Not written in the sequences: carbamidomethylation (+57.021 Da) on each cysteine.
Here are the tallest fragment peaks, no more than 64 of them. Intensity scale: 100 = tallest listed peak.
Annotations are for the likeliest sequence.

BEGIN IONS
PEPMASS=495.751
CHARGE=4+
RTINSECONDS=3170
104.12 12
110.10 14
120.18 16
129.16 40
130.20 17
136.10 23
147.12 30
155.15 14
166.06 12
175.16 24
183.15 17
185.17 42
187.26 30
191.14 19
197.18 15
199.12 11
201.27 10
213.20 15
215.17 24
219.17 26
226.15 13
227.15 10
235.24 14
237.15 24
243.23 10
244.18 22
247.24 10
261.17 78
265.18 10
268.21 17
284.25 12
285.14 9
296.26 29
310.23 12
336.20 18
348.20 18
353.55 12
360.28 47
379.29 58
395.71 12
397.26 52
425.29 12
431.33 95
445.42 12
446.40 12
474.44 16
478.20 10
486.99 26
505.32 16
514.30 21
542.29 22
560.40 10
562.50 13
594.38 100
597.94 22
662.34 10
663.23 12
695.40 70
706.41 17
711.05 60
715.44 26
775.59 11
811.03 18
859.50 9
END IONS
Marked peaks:
* 104.12 = immonium M
* 110.10 = immonium H
* 175.16 = y1
* 185.17 = a2
* 213.20 = b2
* 360.28 = b3
* 431.33 = b4
* 505.32 = y4
* 542.29 = b5-H2O
* 560.40 = b5
* 562.50 = y9(2+)
* 597.94 = y10(2+)
* 662.34 = y11(2+)
* 711.05 = y12(2+)
* 715.44 = y6
* 775.59 = y13(2+)
* 811.03 = y14(2+)
Proposed sequence: LVM[+15.9949]AEPEAHRDPLAMQR
ID confidence: confident, 99%
Modifications: oxidation on M3
Formula: C83H138N26O26S2
Theoretical neutral mass: 1978.9717 Da
Share of listed intensity explained: 30%

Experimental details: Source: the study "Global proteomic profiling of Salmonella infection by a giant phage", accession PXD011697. The sample under study is from Salmonella phage SPN3US. Recorded for this sample: material: cells; medium: M9CA medium with glucose. The protease here was trypsin. Spectrometer: Orbitrap Fusion Lumos. Low-resolution MS/MS; allow 0.5 m/z on fragment masses.